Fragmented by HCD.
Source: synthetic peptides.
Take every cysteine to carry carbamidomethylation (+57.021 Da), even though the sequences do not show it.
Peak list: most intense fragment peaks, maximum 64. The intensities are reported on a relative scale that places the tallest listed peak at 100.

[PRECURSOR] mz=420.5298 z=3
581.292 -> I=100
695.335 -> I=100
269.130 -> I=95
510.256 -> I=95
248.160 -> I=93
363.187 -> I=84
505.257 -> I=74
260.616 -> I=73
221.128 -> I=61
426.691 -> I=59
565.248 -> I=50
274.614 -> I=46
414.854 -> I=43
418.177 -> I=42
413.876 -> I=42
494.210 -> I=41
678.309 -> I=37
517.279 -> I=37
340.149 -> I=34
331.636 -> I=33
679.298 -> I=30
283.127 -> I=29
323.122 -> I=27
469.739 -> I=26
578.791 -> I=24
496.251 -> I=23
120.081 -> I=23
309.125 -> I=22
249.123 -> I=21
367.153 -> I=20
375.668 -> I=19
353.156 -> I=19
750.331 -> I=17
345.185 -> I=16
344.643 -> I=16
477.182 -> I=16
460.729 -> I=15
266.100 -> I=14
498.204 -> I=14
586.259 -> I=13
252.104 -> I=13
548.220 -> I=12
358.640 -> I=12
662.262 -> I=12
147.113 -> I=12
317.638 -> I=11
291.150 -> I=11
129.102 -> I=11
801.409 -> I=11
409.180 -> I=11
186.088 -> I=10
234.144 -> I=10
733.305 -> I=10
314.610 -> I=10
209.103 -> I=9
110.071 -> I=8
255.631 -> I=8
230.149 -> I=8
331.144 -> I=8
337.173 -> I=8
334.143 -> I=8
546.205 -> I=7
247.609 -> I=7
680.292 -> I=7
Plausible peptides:
1. AGHNNANAFDTK (99%)
Mods: none
Elemental formula: C52H78N18O19
Theoretical neutral mass: 1258.5691 Da
Error: -1.2 ppm
Bond coverage: 7 of 11
Measured neutral mass: 1258.568 Da
Peak assignments: 110.071 imm(H) | 120.081 imm(F) | 129.102 y1-H2O | 147.113 y1 | 186.088 int NA | 230.149 y2-H2O | 247.609 b5 2+ | 248.160 y2 | 255.631 y4 2+ | 274.614 b6-NH3 2+ | 283.127 b6 2+ | 291.150 y5 2+ | 331.144 b7-H2O 2+ | 331.636 b7-NH3 2+ | 340.149 b7 2+ | 363.187 y3 | 367.153 b8-NH3 2+ | 375.668 b8 2+ | 414.854 p-NH3 3+ | 477.182 b5-NH3 | 494.210 b5 | 498.204 b10-NH3 2+ | 510.256 y4 | 548.220 b6-NH3 | 565.248 b6 | 581.292 y5 | 586.259 y11-NH3 2+ | 662.262 b7-NH3 | 678.309 y6-NH3 | 695.335 y6 | 733.305 b8-NH3 | 750.331 b8